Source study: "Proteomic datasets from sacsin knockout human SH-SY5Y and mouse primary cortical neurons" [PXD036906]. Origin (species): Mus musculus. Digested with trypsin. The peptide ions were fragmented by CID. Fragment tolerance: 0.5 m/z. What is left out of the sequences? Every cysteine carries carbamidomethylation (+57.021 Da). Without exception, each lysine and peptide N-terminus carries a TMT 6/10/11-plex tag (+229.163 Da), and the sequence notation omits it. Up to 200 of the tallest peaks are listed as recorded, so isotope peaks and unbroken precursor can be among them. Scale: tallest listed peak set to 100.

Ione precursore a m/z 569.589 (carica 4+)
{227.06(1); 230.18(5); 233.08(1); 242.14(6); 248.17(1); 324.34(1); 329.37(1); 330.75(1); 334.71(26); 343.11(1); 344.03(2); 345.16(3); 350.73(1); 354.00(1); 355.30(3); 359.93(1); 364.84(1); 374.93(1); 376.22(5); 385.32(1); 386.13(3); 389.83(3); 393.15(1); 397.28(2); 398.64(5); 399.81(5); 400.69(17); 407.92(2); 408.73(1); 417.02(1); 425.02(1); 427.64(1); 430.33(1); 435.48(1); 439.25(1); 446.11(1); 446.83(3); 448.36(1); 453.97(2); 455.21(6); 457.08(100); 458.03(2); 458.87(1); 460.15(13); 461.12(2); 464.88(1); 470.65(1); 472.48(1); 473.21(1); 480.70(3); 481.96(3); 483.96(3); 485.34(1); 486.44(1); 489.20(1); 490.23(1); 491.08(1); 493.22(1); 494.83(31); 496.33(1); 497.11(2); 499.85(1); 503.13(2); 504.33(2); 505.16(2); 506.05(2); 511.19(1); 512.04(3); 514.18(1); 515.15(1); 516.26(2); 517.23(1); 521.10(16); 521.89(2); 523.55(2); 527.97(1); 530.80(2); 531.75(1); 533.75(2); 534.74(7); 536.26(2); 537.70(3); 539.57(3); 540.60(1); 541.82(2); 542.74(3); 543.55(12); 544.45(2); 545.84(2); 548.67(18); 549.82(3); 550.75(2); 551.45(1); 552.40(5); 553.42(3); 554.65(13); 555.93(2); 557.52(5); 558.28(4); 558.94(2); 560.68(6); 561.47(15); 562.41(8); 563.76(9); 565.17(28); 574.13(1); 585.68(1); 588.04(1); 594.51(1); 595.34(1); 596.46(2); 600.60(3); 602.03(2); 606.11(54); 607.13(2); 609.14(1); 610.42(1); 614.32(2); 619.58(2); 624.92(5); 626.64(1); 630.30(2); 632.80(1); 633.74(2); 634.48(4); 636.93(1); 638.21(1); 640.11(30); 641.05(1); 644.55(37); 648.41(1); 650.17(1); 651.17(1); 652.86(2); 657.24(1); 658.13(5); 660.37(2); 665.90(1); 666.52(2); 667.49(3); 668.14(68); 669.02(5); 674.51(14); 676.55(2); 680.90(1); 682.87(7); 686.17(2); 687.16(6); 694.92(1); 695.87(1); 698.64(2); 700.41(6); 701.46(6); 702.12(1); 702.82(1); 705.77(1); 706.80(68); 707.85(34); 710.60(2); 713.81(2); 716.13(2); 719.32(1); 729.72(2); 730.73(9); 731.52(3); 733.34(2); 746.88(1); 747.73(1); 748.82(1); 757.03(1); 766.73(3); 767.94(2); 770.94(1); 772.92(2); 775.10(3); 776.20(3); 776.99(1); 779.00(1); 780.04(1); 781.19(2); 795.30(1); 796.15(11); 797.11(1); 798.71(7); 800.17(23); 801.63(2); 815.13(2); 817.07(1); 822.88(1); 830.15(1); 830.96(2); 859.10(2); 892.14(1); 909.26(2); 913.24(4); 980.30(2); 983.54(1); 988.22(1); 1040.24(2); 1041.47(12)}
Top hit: DDNGKPYVLPSVRK, probability 95%
Molecular formula: C94[13C]12H174N23[15N]3O28
Calculated monoisotopic mass: 2274.3305 Da
Matched intensity: 20%
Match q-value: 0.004
Protein: Aspartate aminotransferase, mitochondrial (Got2, P05202)
Protein's organism: Mus musculus
Measured neutral mass: 2274.327 Da
Order not fixed by the main ion series: N3-K5, Y7-V8, P10-R13
Assigned peaks: 376.22 [y1]; 606.11 [y12(3+)]; 345.16 [b1]; 460.15 [b2]; 494.83 [b5(2+)]; 543.55 [b6(2+)]; 674.51 [b8(2+)]; 730.73 [b9(2+)]; 644.55 [y9(2+) or y13(3+)]; 565.17 [prec-H2O(4+)]; 461.12 [b2 13C]